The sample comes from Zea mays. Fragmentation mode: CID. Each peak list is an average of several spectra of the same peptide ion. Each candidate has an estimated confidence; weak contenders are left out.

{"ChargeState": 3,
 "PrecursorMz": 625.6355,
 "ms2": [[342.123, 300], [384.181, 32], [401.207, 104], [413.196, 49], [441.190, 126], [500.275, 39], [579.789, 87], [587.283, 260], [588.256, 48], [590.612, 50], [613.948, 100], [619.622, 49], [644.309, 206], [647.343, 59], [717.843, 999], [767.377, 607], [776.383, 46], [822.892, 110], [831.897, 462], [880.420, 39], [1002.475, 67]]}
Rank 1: DPEVFERPEEFVPER
How sure: almost certain
Competing matches: none in contention
Molecular formula: C84H123N21O28
Cleavages seen: 11 of 14
Order not fixed by the main ion series: P8-E9, P13-R15
Peak annotations: b3 342.12; y3-NH3 384.18; y3 401.21; a4 413.20; b4 441.19; y4 500.28; y9++ 579.79; y14+++ 587.28; b5 588.26; p-H2O+++ 619.62; y10++ 644.31; y5 647.34; y11++ 717.84; y12++ 767.38; y6 776.38; y13-H2O++ 822.89; y13++ 831.90; y14++ 880.42; y8 1002.48